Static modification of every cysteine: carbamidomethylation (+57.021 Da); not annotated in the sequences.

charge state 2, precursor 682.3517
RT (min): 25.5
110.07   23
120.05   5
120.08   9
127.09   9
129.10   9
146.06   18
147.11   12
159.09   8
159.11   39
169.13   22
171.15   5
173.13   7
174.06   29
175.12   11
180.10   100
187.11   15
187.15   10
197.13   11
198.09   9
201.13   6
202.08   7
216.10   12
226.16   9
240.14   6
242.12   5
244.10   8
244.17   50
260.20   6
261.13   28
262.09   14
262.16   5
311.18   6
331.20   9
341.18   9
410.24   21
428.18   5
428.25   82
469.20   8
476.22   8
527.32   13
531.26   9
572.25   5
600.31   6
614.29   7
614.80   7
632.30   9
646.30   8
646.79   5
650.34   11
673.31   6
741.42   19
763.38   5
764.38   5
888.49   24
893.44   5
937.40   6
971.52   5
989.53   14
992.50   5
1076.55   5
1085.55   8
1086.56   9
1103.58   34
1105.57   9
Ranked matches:
  IM(+15.99)NTFS(+27.99)VVPSPK 0.90
Modifications: oxidation on M2 and formylation on S6; Theoretical neutral mass: 1362.6853 Da; Matched intensity: 42%; Backbone bonds with an ion: 9 of 11; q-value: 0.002; Order not shown by the fragments: I1-M2, S6-V7
Marked peaks: imm(F) 120.08; y1-H2O 129.10; y1 147.11; b2-CH4SO 197.13; y2-H2O 226.16; y2 244.17; b2 261.13; b3-CH4SO 311.18; y3 331.20; y4-H2O 410.24; y4 428.25; b4 476.22; y5 527.32; y7 741.42; y8 888.49; y9-H2O 971.52; y9 989.53; y10-H2O 1085.55; y10-NH3 1086.56; y10 1103.58

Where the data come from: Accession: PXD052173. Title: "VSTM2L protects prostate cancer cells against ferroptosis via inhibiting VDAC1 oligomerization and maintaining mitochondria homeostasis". Biological source: Homo sapiens. Protease: trypsin. These are HCD spectra acquired on Q Exactive HF.